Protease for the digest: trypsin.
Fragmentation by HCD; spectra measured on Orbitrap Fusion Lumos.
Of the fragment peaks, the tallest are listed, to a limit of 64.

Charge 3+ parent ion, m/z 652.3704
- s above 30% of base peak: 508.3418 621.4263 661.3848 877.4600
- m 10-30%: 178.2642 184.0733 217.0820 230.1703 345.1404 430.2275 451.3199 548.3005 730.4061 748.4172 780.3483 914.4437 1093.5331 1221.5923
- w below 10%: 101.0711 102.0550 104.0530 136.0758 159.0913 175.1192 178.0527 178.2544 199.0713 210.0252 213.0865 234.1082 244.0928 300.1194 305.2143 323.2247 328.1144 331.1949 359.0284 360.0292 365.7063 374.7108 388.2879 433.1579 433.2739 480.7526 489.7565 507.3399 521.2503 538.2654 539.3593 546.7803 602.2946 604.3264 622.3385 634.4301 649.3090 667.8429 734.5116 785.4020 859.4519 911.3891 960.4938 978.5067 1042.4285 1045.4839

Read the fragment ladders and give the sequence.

The neutral mass is 1954.089 Da for the 3+ precursor at m/z 652.3704.

y ions, from the C-terminus, starting at water plus a proton (19.018):
y1 451.3199: +432.3021 = K(+304.21)
y2 508.3418: +57.0219 = G
y3 621.4263: +113.0845 = L/I
y4 734.5116: +113.0853 = L/I
From the final y ion to the full peptide (MH+): 1220.59 = a gap of unknown composition

b-ion ladder, read starting at the N-terminus, from a single proton (1.007):
b1 433.2739: +432.2666 = Q with the terminal +304.21
b2 548.3005: +115.0266 = D
b3 661.3848: +113.0843 = L/I
b4 748.4172: +87.0324 = S
b5 877.4600: +129.0428 = E
b6 978.5067: +101.0467 = T
b7 1093.5331: +115.0264 = D
b8 1221.5923: +128.0592 = Q

The peptide in the match is [+304.2071]-QDLSETDQLLGK[+304.2071], at 1954.087 Da by calculation. These steps cannot tell L from I.

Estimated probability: 99%
Labelled peaks: y2 (508.3418); y3 (621.4263); b3 (661.3848); b5 (877.4600); b2 (548.3005); b4 (748.4172); y1 (451.3199); b7 (1093.5331); b8 (1221.5923); internal SE (217.0820); internal TDQ (345.1404); b4-H2O (730.4061); internal DQ (244.0928); b1 (433.2739); imm. E (102.0550); internal SE-H2O (199.0713); b6 (978.5067); y4 (734.5116); tag ion (305.2143); b5-H2O (859.4519); imm. Q (101.0711); b6-H2O (960.4938); internal SETD (433.1579)